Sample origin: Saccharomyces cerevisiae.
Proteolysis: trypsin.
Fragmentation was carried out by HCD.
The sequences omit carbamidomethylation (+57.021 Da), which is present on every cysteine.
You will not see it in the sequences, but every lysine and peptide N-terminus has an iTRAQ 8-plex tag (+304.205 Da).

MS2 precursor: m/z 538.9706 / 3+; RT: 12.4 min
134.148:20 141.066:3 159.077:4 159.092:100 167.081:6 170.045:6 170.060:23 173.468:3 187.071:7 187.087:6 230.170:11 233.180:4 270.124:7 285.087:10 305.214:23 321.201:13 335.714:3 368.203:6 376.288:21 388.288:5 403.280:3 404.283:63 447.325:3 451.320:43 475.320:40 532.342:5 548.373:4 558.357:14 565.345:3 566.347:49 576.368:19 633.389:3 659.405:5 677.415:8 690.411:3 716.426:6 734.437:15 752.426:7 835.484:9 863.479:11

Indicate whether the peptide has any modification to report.
Modifications to report: none.

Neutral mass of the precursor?
Taking the proton mass 1.00728 off the m/z and then multiplying by 3 gives 1613.890 Da.

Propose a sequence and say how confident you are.
VATTGEWDK
Match confidence: 99%
Not ruled out: none

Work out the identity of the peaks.
141.066 -> internal TG-H2O; 159.077 -> internal TG; 159.092 -> imm W; 187.071 -> internal GE; 305.214 -> intact tag; 368.203 -> y3-NH3^2; 376.288 -> a1; 404.283 -> b1; 447.325 -> a2; 451.320 -> y1; 475.320 -> b2; 548.373 -> a3; 558.357 -> b3-H2O; 566.347 -> y2; 576.368 -> b3; 659.405 -> b4-H2O; 677.415 -> b4; 716.426 -> b5-H2O; 734.437 -> b5; 752.426 -> y3; 835.484 -> a6; 863.479 -> b6

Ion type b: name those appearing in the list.
b1, b2, b3, b4, b5 and b6.